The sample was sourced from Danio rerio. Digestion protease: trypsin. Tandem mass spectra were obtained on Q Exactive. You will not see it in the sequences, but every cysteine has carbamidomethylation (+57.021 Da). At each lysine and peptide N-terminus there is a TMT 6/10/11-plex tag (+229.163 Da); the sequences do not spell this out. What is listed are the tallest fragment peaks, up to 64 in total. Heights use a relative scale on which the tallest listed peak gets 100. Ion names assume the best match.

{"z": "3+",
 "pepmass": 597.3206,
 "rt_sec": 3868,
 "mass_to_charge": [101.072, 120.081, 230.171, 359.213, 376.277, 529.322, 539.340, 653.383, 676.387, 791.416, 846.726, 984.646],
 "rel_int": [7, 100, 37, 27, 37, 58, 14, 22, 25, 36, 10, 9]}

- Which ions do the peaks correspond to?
  imm(F) = 120.08; b3 = 529.32; intact tag = 230.17; y1 = 376.28; b5 = 791.42; b1 = 359.21; b4 = 676.39; y3 = 653.38; y2 = 539.34; imm(Q) = 101.07

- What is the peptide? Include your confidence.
  ELGFDQAFNYK
Conf.: 99%